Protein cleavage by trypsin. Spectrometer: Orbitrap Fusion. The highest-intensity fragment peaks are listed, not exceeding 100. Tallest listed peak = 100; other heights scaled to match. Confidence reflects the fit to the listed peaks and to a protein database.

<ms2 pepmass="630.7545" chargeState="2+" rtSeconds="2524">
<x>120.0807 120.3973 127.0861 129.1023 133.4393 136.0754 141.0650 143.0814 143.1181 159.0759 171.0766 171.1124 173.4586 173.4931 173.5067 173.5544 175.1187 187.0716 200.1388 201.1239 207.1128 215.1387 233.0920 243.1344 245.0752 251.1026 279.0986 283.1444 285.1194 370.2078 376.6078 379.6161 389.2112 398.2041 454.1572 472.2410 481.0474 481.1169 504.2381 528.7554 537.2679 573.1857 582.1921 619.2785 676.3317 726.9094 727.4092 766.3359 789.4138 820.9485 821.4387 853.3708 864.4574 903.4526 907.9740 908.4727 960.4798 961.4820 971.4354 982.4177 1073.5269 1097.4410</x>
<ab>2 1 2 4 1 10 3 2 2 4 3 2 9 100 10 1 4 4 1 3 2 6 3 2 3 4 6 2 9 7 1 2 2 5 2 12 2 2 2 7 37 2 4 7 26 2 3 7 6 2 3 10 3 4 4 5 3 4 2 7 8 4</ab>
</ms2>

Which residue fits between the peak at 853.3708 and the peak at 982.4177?
gap=129.0469; residue=glutamate (E); residue mass=129.0426

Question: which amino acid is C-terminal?
Arginine, R.

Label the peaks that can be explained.
175.1187 [y1 +R], 389.2112 [y3 +VD], 504.2381 [y4 +D], 619.2785 [y5 +D], 766.3359 [y6 +F], 853.3708 [y7 +S], 982.4177 [y8 +E], 1097.4410 [y9 +D], 279.0986 [b2 +YD], 251.1026 [a2], 120.0807 [imm. F], 136.0754 [imm. Y]

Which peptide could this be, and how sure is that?
1. YDESFDDVDR, probability 99%

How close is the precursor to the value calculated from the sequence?
Using the theoretical m/z of 630.7544, one obtains an error of +0.2 ppm.

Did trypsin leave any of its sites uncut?
No missed cleavages.

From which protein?
Mitogen-activated protein kinase (MAPK12, A0A8D1B2L6), residues 468 to 477; it is shared, with other genes numbering 4.